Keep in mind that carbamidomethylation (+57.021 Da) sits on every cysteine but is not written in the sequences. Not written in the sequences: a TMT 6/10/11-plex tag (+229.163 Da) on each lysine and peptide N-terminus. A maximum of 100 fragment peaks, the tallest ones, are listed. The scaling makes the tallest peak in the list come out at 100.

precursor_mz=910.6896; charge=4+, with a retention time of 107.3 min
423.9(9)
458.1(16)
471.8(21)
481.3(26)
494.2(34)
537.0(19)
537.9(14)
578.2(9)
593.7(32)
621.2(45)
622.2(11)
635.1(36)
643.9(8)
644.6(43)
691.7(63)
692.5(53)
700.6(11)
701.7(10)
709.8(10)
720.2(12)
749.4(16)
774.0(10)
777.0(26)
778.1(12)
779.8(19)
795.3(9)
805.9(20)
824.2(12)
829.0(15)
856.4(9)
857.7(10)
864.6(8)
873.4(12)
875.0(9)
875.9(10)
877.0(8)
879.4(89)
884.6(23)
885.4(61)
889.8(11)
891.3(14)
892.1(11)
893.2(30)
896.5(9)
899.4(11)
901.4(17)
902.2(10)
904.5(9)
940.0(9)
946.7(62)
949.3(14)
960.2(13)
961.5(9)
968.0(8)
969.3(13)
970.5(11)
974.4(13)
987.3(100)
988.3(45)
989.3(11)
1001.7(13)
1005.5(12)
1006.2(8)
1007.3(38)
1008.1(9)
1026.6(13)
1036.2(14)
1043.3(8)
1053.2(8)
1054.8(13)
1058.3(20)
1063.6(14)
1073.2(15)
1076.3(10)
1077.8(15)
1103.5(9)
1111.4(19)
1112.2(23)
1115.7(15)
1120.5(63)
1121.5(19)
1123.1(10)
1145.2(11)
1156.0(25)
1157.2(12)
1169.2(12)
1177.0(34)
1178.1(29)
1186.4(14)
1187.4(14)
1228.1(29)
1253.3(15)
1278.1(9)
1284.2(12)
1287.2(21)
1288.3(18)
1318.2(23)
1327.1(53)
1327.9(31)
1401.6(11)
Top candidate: DIPCSSALLTIDDNFCGLDMNAPLGVSEMVR
Reliability: 0.99
Modifications: only the fixed ones | Chemical formula: C151[13C]4H252N39[15N]O52S4 | Calculated monoisotopic mass: 3638.7292 Da | Error: +0.0 ppm | Protein's organism: Mus musculus | Precursor neutral mass: 3638.729 Da
Labelled peaks: 621.2: y5, 720.2: y6, 777.0: y7, 987.3: y9, 494.2: y9^2, 1058.3: y10, 875.0: y16^2, 1005.5: y18^2, 1120.5: y20^2, 1177.0: y21^2, 1284.2: y23^2, 458.1: b2, 960.2: b7, 1073.2: b8, 1186.4: b9, 946.7: b15^2, 1026.6: b16^2, 1054.8: b17^2, 1169.2: b19^2, 1327.1: b22^2, 1111.4: b18^2 or y20-H2O^2, 622.2: y5 M+1, 778.1: y7 M+1, 988.3: y9 M+1

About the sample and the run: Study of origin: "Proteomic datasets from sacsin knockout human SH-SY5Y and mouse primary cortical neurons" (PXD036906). Sample: Mus musculus. The digesting enzyme was trypsin. Precursors were fragmented using CID. Low-resolution MS/MS; allow 0.5 m/z on fragment masses.